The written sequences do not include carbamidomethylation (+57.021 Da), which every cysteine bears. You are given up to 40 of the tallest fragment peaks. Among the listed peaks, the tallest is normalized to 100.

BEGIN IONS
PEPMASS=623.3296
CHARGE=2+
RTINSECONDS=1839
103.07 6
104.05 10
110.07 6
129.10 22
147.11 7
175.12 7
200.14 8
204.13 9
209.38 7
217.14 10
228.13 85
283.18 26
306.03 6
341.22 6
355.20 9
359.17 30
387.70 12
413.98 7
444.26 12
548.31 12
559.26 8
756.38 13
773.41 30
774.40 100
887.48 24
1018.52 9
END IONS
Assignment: GGIMLPEKSQ(+0.98)GK
Match confidence: 0.95
Modified residues: deamidation on Q10
Chemical formula: C53H92N14O18S
Mass error: +0.9 ppm
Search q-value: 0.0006
Protein match: 10 kDa heat shock protein, mitochondrial (HSPE1, P61604)
Protein positions: 29-40
Taxon: Homo sapiens
Precursor neutral mass: 1244.645 Da
Residues the ladder does not order: G1-I3, P6-E7, K8-Q10
Peak assignments: [(774.40, "y7"), (228.13, "b3"), (359.17, "b4"), (887.48, "y8"), (129.10, "y1-H2O"), (756.38, "y7-H2O"), (548.31, "y5"), (387.70, "y7(2+)"), (104.05, "imm(M)"), (1018.52, "y9"), (204.13, "y2"), (355.20, "PEK internal"), (200.14, "a3"), (147.11, "y1")]

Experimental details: organism=Homo sapiens. Sample details: run type: fraction series; material: kidney cortex biopsy, pooled; fraction: gel slice 23. Digestion enzyme: trypsin. Run on Q Exactive HF.